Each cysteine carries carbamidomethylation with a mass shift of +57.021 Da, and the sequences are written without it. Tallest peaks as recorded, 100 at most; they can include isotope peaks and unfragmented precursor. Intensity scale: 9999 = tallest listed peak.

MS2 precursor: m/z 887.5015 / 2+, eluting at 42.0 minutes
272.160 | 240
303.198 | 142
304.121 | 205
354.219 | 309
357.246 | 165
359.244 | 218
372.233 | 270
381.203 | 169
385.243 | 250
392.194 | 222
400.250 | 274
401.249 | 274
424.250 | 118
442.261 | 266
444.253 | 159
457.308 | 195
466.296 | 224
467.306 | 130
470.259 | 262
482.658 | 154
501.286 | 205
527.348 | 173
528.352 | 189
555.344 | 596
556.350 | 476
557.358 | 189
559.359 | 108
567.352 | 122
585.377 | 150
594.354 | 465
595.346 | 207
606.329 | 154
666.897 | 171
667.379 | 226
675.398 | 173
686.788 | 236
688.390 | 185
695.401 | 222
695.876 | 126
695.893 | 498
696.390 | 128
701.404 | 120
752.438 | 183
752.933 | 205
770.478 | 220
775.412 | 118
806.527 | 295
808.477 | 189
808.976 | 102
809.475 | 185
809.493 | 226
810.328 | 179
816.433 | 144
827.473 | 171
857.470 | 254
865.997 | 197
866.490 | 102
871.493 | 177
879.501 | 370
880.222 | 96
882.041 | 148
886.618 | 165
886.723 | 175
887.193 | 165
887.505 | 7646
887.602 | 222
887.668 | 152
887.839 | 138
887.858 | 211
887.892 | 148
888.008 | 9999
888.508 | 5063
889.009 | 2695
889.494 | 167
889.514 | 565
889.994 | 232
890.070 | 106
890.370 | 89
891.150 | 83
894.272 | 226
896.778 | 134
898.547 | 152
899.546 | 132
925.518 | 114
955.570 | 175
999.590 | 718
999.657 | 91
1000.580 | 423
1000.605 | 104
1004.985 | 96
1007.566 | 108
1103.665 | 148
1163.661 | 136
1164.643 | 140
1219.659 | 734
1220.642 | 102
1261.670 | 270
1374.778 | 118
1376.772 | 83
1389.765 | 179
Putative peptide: ASLIGLGYTQTLRPGVK (confidence 0.99)
Calculated monoisotopic mass: 1773.0149 Da | Mass error: -14.9 ppm | Intensity explained: 30% | Measured neutral mass: 1772.988 Da | Order not shown by the fragments: A1-S2, G7-Y8, T11-R13, G15-K17
Assigned peaks: 272.160: b3, 303.198: y3, 357.246: a4, 385.243: b4, 400.250: y4, 424.250: b5-H2O, 442.261: b5, 527.348: a6, 555.344: b6, 594.354: b7-H2O, 666.897: y12++, 695.401: y13++, 770.478: y7, 808.477: y15++, 808.976: y15++ isotope, 809.475: y15++ 2nd isotope, 887.505: prec++, 898.547: y8, 899.546: y8 isotope, 999.590: y9, 1219.659: y11, 1374.778: b13, 1389.765: y13

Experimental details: Protein digestion was performed with trypsin. Data were collected on timsTOF Pro.